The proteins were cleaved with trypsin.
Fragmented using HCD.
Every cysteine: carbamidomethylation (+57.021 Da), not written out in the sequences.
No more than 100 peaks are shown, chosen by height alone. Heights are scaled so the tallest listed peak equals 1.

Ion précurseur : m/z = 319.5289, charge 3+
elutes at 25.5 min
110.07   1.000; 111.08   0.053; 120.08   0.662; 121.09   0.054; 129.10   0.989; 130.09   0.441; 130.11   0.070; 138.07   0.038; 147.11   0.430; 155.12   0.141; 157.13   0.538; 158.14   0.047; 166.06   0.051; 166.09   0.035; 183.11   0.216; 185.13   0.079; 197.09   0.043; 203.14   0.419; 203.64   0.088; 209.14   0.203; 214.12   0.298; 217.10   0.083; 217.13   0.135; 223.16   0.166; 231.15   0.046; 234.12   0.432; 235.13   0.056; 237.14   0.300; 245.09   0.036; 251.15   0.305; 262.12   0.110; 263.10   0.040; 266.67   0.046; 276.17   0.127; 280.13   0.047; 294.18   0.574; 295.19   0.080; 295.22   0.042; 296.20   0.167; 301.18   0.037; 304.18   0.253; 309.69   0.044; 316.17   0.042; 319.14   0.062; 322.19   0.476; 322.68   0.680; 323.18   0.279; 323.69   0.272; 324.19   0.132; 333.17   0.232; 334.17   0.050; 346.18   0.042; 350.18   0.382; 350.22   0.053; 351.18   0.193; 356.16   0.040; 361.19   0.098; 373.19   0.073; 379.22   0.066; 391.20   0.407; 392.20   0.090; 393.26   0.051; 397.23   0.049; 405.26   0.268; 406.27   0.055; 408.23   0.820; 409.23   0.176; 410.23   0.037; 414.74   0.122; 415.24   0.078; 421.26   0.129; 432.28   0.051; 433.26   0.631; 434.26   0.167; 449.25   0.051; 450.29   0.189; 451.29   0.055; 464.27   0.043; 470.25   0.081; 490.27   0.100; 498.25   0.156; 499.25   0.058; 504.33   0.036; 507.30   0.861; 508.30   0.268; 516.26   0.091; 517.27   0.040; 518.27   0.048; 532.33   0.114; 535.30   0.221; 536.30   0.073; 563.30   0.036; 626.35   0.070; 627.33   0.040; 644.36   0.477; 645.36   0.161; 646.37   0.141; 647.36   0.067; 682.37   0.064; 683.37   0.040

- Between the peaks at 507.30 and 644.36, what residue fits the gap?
  The gap amounts to 137.06; the matching residue is histidine (H) at residue mass 137.06.

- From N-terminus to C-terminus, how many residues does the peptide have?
  The peptide is 8 residues long.

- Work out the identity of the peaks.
  110.07 = imm. H | 111.08 = imm. H isotope | 120.08 = imm. F | 121.09 = imm. F isotope | 129.10 = y1-H2O | 130.09 = y1-NH3 | 130.11 = y1-H2O isotope | 147.11 = y1 | 157.13 = internal AL-CO | 158.14 = internal AL-CO isotope | 183.11 = b2-NH3 | 185.13 = internal AL | 209.14 = internal HV-CO | 214.12 = internal VN | 217.13 = b4-NH3 2+ | 223.16 = internal LH-CO | 234.12 = internal NF-CO | 235.13 = internal NF-CO isotope | 237.14 = internal HV | 251.15 = internal LH | 262.12 = internal NF | 266.67 = b5-NH3 2+ | 276.17 = y2-H2O | 294.18 = y2 | 295.19 = y2 isotope | 295.22 = b3-H2O | 296.20 = b3-NH3 | 322.19 = internal ALH | 322.68 = y5 2+ | 323.18 = y5 2+ isotope | 350.22 = internal LHV | 351.18 = internal HVN | 361.19 = internal VNF | 379.22 = y6 2+ | 391.20 = y3-NH3 | 392.20 = y3-NH3 isotope | 397.23 = b7-NH3 2+ | 408.23 = y3 | 409.23 = y3 isotope | 410.23 = y3 2nd isotope | 414.74 = y7 2+ | 415.24 = y7 2+ isotope | 421.26 = internal ALHV | 432.28 = b4-H2O | 433.26 = b4-NH3 | 434.26 = b4-NH3 isotope | 450.29 = b4 | 451.29 = b4 isotope | 464.27 = internal LHVN | 490.27 = y4-NH3 | 498.25 = internal HVNF | 499.25 = internal HVNF isotope | 507.30 = y4 | 508.30 = y4 isotope | 532.33 = b5-NH3 | 627.33 = y5-NH3 | 644.36 = y5 | 645.36 = y5 isotope | 646.37 = b6-NH3

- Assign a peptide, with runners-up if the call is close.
  KALHVNFK
Reliability: 0.99
Close rivals: -

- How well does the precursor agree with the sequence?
  Theoretical m/z = 319.5274, thus error = +4.7 ppm.

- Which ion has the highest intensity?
  The signal at m/z 110.07 is annotated imm. H: the immonium ion of histidine.

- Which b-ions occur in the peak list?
  b4.